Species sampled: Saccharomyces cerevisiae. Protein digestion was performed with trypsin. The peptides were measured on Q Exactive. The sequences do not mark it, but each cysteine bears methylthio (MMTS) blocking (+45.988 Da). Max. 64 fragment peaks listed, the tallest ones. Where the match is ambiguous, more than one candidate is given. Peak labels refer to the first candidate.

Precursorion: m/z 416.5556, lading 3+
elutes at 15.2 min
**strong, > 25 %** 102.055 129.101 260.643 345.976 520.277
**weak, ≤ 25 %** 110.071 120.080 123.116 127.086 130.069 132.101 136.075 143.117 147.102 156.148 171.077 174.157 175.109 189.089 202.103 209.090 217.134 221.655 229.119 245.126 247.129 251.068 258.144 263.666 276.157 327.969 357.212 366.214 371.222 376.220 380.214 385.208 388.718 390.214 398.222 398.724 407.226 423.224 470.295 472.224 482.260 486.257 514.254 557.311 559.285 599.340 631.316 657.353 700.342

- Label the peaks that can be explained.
  276.157 → y2 +EK
423.224 → y3 +F
520.277 → y4 +P
260.643 → y4(2+)
371.222 → b3 +LKE
470.295 → b4 +V
599.340 → b5 +E
129.101 → y1-H2O
258.144 → y2-H2O
130.069 → y2-NH3(2+)
631.316 → y5-H2O
559.285 → y9-NH3(2+)
357.212 → internal-KEV
486.257 → internal-KEVE
102.055 → immonium E
120.080 → immonium F

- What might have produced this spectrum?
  {"LKEVEEPFEK": "confident"}